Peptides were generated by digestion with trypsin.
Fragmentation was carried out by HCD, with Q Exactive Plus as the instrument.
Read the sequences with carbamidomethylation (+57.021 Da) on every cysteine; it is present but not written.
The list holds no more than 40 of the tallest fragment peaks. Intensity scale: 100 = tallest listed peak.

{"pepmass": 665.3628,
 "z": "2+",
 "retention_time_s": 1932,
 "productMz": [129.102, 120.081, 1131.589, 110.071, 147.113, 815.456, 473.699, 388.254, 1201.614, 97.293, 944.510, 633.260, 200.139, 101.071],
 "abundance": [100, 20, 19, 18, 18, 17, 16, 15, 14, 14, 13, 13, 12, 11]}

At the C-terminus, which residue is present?
Residue: lysine (K).

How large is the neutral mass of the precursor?
Neutral mass = 2 × (m/z − 1.00728) = 1328.711 Da.

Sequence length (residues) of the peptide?
Residue count: 12.

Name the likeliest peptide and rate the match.
KAWEADLGAQLK, 0.99

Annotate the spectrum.
immonium Q: 101.071
y(1)-H2O: 129.102
y(1): 147.113
b(2): 200.139
y(3): 388.254
y(8): 815.456
y(9): 944.510
y(11): 1201.614

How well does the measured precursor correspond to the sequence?
Calculated m/z: 665.3617; error: +1.7 ppm.